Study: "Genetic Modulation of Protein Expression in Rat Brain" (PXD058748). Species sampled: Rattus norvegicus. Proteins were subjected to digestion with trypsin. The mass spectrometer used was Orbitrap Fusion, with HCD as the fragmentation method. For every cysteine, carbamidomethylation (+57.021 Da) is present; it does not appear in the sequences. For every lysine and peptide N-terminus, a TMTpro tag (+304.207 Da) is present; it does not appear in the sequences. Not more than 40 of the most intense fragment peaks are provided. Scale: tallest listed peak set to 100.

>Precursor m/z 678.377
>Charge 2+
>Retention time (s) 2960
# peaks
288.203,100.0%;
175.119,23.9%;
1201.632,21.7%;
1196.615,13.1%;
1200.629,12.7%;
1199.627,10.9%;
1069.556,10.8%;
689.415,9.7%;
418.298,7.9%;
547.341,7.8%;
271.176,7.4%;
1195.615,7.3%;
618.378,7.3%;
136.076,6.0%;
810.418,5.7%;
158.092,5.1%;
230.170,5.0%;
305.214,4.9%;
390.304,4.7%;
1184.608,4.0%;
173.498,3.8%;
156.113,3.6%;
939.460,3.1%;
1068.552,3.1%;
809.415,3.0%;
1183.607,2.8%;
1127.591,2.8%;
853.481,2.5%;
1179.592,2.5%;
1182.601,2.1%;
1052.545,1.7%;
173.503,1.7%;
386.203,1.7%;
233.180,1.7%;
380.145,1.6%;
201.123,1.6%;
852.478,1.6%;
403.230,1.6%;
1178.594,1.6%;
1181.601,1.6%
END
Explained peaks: 175.119 [y1], 288.203 [y2], 403.230 [y3], 809.415 [y7], 418.298 [b1], 547.341 [b2], 618.378 [b3], 689.415 [b4], 852.478 [b5], 1068.552 [b7], 158.092 [y1-NH3], 271.176 [y2-NH3], 386.203 [y3-NH3], 390.304 [a1], 380.145 [int. YTD], 136.076 [imm. Y], 305.214 [cleaved tag]
Best match: LEAAYTDLR
Certainty: 99%
Modifications: only the fixed ones
Share of listed intensity explained: 61%
Bonds covered: 8 of 8
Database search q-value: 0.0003
Neutral mass: 1354.739 Da
Order taken from the database: none